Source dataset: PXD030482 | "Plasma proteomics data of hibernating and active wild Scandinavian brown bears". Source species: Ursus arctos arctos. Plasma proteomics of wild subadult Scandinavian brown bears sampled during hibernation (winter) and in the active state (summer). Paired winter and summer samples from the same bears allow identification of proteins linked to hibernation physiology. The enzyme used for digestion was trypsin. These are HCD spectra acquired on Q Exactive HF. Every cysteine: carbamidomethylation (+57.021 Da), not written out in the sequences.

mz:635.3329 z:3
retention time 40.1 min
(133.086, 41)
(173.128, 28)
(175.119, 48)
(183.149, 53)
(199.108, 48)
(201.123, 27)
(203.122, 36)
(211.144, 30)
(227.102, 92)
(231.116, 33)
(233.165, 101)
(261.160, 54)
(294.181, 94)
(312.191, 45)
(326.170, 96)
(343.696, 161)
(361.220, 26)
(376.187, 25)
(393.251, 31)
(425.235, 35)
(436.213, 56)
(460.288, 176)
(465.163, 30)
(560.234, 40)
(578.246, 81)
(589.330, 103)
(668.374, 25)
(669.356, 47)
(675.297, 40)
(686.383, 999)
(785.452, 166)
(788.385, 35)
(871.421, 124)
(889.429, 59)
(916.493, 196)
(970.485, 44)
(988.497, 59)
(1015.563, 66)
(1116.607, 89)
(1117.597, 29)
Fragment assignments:
686.383,y6
916.493,y8
460.288,y4
785.452,y7
343.696,y6++
871.421,b8-H2O
589.330,y5
233.165,a2
326.170,int. DPI
294.181,int. PIT-H2O
227.102,int. PE
1116.607,y10
578.246,b5
1015.563,y9
889.429,b8
988.497,b9
261.160,b2
183.149,int. PI-CO
175.119,y1
199.108,int. PE-CO
669.356,y6-NH3
312.191,int. PIT
970.485,b9-H2O
560.234,b5-H2O
675.297,b6
203.122,int. VM-CO
788.385,b7
231.116,int. VM
211.144,int. PI
465.163,int. FDSD
173.128,int. TV-CO
201.123,int. TV
361.220,y3
376.187,b3
668.374,y6-H2O
Best match: LFDSDPITVMVPEVVSR (0.99)
Modifications: none
Formula: C85H138N20O27S
Calculated monoisotopic mass: 1902.9761 Da
Precursor mass error: +0.4 ppm
Matched intensity: 95%
Cleavages seen: 13 of 16
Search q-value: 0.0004
Order taken from the database: L1-F2, S4-D5, V15-S16